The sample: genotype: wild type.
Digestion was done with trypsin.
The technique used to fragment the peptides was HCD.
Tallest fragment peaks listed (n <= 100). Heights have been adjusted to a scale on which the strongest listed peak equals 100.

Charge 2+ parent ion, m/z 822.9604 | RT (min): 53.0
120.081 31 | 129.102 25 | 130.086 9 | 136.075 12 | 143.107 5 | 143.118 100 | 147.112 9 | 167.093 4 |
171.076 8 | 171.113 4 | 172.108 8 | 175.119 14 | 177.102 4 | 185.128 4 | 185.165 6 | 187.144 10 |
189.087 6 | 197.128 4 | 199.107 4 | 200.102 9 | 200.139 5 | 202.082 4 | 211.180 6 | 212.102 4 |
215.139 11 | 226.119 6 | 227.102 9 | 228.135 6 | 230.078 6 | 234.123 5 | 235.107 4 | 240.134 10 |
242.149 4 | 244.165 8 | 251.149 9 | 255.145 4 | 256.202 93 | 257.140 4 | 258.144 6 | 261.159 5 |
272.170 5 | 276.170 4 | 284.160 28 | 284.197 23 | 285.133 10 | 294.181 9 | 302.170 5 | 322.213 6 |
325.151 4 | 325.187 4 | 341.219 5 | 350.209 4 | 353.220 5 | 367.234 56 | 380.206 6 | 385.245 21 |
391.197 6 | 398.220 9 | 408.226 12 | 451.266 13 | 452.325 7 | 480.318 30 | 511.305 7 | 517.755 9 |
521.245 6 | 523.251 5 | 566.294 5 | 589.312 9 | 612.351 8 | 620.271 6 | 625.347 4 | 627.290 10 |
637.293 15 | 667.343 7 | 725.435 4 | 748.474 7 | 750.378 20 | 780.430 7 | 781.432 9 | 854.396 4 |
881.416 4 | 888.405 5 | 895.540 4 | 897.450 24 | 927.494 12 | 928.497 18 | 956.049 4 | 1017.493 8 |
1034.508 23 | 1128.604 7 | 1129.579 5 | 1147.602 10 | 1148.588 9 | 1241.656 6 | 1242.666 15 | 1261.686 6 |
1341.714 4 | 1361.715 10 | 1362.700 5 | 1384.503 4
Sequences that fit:
  [Carbamidomethyl]-LLTIIHFINDNFK: 90%
Formula: C78H121N19O20
Monoisotopic mass: 1643.9035 Da
Bond coverage: 12 of 12
Measured neutral mass: 1643.906 Da
Fragment annotation: 143.118 a1+ | 256.202 a2+ | 367.234 b3-H2O+ | 120.081 imm(F) | 480.318 b4-H2O+ | 129.102 y1-H2O+ | 897.450 y7+ | 1034.508 y8+ | 284.197 b2+ | 385.245 b3+ | 750.378 y6+ | 1242.666 y10-H2O+ | 637.293 y5+ | 408.226 y3+ | 215.139 int. LT | 285.133 int. HF | 1147.602 y9+ | 187.144 int. LT-CO | 1361.715 y11+ | 130.086 y1-NH3+ | 398.220 int. IHF | 294.181 y2+ | 147.112 y1+ | 517.755 y8++ | 251.149 int. IH | 748.474 b6+ | 511.305 int. IIHF | 391.197 y3-NH3+ | 228.135 int. IN | 620.271 y5-NH3+ | 230.078 int. ND | 523.251 y4+ | 200.139 int. IN-CO | 261.159 int. FI | 1129.579 y9-H2O+ | 257.140 int. HF-CO | 197.128 int. LT-H2O | 171.113 b1+ | 276.170 y2-H2O+ | 895.540 b7+ | 202.082 int. ND-CO